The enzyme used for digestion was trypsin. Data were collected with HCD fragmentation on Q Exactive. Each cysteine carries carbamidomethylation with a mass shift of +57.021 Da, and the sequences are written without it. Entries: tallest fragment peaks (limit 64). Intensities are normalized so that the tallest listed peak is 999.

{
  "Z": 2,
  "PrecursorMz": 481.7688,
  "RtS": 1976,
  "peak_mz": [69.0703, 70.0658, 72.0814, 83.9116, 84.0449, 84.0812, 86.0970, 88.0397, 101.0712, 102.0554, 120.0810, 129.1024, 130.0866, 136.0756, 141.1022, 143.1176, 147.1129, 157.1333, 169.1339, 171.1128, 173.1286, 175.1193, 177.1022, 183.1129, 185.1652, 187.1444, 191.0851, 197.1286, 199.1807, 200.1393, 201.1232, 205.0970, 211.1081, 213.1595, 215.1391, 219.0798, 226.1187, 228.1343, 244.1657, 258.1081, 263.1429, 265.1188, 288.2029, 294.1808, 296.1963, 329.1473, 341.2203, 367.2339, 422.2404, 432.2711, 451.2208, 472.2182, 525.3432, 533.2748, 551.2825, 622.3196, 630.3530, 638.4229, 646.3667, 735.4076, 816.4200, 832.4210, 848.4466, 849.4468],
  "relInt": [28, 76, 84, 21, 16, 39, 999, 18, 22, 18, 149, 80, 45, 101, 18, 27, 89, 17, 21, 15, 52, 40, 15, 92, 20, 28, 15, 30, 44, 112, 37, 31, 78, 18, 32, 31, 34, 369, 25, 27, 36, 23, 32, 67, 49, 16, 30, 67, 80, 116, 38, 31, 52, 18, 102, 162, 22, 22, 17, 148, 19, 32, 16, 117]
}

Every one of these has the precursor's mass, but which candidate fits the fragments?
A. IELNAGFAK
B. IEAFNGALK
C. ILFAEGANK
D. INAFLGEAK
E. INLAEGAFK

E

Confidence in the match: 99%
Assignments: 84.04 is imm. E-H2O | 84.08 is imm. K-NH3 | 86.10 is imm. L/I | 102.06 is imm. E | 120.08 is imm. F | 129.10 is y1-H2O | 130.09 is y1-NH3 | 147.11 is y1 | 200.14 is a2 | 211.11 is b2-NH3 | 228.13 is b2 | 258.11 is int AEG | 294.18 is y2 | 329.15 is int AEGA | 341.22 is b3 | 422.24 is y4 | 533.27 is y5-H2O | 551.28 is y5 | 622.32 is y6 | 735.41 is y7 | 816.42 is b8 | 832.42 is y8-NH3 | 849.45 is y8